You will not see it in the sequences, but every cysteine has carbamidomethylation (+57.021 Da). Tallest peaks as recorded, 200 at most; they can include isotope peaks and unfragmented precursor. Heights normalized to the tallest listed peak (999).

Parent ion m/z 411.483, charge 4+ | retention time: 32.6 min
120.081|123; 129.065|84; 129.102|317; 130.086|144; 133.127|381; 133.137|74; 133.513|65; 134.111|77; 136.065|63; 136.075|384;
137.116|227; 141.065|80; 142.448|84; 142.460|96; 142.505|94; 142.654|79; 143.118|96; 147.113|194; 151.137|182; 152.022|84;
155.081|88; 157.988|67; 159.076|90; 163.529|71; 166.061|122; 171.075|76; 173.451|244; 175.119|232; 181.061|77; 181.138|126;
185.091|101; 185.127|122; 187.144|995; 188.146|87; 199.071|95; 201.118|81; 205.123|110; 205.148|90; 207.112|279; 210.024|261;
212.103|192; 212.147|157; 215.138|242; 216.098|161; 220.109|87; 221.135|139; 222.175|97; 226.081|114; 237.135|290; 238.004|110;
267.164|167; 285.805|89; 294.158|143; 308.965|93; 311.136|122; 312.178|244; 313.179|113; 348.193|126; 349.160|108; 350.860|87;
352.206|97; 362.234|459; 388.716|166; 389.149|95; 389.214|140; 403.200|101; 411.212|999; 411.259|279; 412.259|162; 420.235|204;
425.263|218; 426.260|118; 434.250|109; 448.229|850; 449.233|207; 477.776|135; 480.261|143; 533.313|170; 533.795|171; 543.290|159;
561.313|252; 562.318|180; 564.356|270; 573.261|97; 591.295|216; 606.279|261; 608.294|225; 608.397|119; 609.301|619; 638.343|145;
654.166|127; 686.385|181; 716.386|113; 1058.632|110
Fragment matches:
- y1-18, 133.13
- y1-17, 134.11
- y1, 151.14
- b2, 237.14
- b3, 294.16
- y3, 362.23
- a5, 420.24
- b5, 448.23
- b5 isotope, 449.23
- y9^2+, 477.78
- b6, 561.31
- b6 isotope, 562.32
- y5, 608.40
Best match: VHGPGIQSGTTNK[Label:2H(4)]PNK[Label:2H(4)] (confident)
Mods: a SILAC label on K13 and a SILAC label on K16 | Chemical formula: C69H107[2H]8N23O23 | Theoretical neutral mass: 1641.9038 Da | Intensity explained: 20% | Bond coverage: 8 of 15 | Source protein: Filamin-A (FLNA, P21333) | Protein positions: 1360-1375 | Neutral mass: 1641.903 Da | Order not shown by the fragments: V1-H2, P4-G5, S8-T11, N12-K13, P14-N15

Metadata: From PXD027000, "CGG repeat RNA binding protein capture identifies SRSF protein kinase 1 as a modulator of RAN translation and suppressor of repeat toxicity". Sample species: Homo sapiens. Conditions of this sample: strain: HEK293T; material: cells; extract: FLAG pull-down of PP7-tagged RNA. Proteins were digested with trypsin. The instrument was Orbitrap Fusion, and the fragmentation method was HCD.